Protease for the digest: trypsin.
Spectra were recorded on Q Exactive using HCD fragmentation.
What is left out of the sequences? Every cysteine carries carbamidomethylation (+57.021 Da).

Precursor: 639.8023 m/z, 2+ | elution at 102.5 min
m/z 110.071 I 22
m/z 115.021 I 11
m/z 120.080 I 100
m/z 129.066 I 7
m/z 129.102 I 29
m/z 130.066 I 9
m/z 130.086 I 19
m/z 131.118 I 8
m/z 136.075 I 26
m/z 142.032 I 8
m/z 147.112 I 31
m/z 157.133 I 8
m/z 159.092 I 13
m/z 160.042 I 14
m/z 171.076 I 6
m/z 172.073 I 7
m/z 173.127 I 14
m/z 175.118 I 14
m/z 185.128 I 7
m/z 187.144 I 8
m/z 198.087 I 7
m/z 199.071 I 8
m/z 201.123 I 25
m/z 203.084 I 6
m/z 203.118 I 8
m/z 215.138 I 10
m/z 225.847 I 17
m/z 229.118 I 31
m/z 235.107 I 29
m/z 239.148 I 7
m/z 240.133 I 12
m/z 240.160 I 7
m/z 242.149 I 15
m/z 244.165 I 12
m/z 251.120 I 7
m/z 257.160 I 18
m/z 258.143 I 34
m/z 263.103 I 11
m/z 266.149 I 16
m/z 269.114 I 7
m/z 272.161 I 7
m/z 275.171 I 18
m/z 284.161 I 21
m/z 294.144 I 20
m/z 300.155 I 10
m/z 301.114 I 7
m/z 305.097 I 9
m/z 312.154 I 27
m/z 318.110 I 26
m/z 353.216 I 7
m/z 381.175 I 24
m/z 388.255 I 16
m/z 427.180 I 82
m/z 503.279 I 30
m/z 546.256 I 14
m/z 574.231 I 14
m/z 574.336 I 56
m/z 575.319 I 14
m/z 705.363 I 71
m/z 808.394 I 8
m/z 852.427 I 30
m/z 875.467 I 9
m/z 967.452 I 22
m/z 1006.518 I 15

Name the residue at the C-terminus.
K, lysine.

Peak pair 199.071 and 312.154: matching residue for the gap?
The peaks are 113.083 apart, matching leucine or isoleucine (L/I) with residue mass 113.084.

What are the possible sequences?
[-17.0265]-QSIDFMADLQK, 99%

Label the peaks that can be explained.
120.080 is imm. F, 129.102 is y1-H2O+, 130.086 is y1-NH3+, 147.112 is y1+, 171.076 is a2+, 173.127 is int SI-CO, 199.071 is b2+, 201.123 is int SI, 203.084 is int MA, 229.118 is int ID, 235.107 is int DF-CO, 242.149 is int LQ, 257.160 is y2-H2O+, 258.143 is y2-NH3+, 263.103 is int DF, 275.171 is y2+, 284.161 is a3+, 294.144 is b3-H2O+, 300.155 is int ADL, 312.154 is b3+, 318.110 is int MAD, 388.255 is y3+, 427.180 is b4+, 503.279 is y4+, 705.363 is y6+, 852.427 is y7+, 967.452 is y8+